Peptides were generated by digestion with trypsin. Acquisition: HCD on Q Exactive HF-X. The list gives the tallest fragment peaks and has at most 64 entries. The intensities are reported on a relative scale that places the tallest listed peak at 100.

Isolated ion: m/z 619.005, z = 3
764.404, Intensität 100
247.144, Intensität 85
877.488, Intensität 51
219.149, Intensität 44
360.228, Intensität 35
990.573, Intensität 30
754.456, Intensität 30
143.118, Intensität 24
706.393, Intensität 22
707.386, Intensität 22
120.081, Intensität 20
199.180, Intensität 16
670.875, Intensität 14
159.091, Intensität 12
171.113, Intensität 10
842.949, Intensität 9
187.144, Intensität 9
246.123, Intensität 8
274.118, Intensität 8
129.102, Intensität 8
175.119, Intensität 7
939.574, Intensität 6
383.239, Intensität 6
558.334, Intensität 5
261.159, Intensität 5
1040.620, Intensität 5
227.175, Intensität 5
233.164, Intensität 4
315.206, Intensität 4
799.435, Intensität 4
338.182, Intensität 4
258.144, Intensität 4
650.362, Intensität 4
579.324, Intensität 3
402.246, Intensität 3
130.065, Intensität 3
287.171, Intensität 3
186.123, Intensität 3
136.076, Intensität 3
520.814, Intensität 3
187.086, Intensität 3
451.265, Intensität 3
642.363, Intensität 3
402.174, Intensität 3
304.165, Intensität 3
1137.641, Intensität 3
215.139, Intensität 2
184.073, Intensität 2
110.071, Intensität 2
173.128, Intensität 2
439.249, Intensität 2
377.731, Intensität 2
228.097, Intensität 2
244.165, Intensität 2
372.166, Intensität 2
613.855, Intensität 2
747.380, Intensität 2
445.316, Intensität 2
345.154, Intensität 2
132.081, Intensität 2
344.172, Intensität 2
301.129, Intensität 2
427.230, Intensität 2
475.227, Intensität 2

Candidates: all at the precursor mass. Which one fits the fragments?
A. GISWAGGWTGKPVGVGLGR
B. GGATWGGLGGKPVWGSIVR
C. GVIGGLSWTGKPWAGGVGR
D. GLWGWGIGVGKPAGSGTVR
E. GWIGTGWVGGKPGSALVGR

The answer is A, GISWAGGWTGKPVGVGLGR. b and y ion matches: 16 for A, 1 for B, 2 for C, 3 for D and 3 for E.

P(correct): 0.99
Ions assigned: 754.456 = y8, 143.118 = a2, 706.393 = y15++, 670.875 = y14++, 159.091 = imm(W), 171.113 = b2, 842.949 = y17++, 175.119 = y1, 939.574 = y10, 558.334 = y6, 1040.620 = y11, 799.435 = y16++, 258.144 = b3, 402.246 = y4, 287.171 = int TGK, 520.814 = y11++, 642.363 = y13++, 402.174 = int SWAG, 377.731 = y8++, 372.166 = int WAGG, 613.855 = y12++, 747.380 = b16-NH3++, 345.154 = int SWA, 301.129 = int GGW